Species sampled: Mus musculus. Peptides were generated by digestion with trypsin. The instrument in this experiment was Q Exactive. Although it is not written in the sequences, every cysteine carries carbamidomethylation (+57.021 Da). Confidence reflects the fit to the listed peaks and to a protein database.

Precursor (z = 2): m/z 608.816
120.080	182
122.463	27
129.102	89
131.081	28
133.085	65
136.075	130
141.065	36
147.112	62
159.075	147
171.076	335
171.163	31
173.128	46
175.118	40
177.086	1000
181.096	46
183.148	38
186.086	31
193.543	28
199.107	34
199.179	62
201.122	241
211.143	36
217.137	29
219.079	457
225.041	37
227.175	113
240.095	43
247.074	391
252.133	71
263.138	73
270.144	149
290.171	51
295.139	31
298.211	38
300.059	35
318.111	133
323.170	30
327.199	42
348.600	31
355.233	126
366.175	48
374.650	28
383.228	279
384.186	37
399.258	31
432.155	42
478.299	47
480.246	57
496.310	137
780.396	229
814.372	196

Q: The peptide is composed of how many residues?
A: It contains 12 residues.

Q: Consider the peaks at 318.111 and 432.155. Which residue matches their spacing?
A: Measured gap 114.044 versus residue mass 114.043: a match to asparagine (N).

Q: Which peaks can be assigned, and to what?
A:
* 177.086 = y2 +SA
* 290.171 = y3 +L
* 247.074 = b2 +DM
* 318.111 = b3 +A
* 432.155 = b4 +N
* 814.372 = b8
* 159.075 = y2-H2O
* 219.079 = a2
* 173.128 = internal LS-CO
* 181.096 = internal PT-H2O
* 186.086 = internal AN
* 199.107 = internal PT
* 199.179 = internal LL-CO
* 201.122 = internal LS
* 227.175 = internal LL
* 252.133 = internal PTA-H2O
* 270.144 = internal PTA
* 298.211 = internal ALL
* 383.228 = internal PTAL
* 384.186 = internal ANPT
* 399.258 = internal TALL
* 496.310 = internal PTALL

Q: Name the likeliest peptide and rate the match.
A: DMANPTALLLSA (0.99)

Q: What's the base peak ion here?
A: m/z: 177.086 | Ion: y2 | Description: the last 2 residues (SA), charge 1+

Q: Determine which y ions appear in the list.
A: y2 and y3.

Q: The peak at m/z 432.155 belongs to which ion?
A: You are looking at b4 at m/z 432.155, which corresponds to the first 4 residues (DMAN), charge 1+.

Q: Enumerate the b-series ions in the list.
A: b2, b3, b4 and b8.